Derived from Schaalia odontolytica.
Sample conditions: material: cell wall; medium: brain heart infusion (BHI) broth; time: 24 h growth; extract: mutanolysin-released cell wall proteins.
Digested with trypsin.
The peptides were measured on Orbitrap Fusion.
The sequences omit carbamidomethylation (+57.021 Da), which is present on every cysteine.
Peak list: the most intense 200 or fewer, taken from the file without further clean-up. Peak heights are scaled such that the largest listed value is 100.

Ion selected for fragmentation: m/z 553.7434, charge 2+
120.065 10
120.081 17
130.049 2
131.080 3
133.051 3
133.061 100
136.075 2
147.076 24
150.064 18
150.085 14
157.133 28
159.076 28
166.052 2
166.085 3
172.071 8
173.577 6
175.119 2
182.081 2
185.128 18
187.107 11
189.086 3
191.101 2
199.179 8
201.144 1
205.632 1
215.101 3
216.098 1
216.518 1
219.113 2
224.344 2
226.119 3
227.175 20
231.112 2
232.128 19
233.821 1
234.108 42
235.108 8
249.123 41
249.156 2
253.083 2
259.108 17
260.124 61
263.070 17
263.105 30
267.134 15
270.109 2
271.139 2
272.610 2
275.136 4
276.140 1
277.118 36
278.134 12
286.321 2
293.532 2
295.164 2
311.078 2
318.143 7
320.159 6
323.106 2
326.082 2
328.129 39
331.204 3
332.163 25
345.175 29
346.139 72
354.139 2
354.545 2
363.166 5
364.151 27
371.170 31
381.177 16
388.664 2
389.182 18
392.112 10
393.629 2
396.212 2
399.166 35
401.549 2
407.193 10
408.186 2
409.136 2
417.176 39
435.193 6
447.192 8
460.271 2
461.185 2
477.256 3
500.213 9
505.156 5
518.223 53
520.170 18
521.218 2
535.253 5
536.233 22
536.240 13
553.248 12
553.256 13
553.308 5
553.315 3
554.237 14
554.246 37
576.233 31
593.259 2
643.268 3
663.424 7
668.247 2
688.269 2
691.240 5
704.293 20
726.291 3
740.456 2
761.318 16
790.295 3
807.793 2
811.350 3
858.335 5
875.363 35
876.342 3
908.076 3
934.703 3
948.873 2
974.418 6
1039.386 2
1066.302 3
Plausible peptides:
1) AIM[Oxidation]DEQGNVN [99%]
Chemical formula: C43H71N13O19S
Monoisotopic mass: 1105.4710 Da
Mass error: +1.1 ppm
Explained intensity: 24%
Measured neutral mass: 1105.472 Da
Termini: one end was not made by the enzyme
Order not fixed by the main ion series: A1-I2
Peak assignments: {"133.06": "y1", "875.36": "b8", "576.23": "b5", "157.13": "a2", "332.16": "b3", "704.29": "b6", "232.13": "y2", "520.17": "int. M[Oxidation]DEQ", "185.13": "b2", "761.32": "b7", "392.11": "int. M[Oxidation]DE", "447.19": "b4", "974.42": "b9", "858.34": "b8-NH3", "215.10": "y2-NH3", "643.27": "y6-NH3", "271.14": "int. GNV"}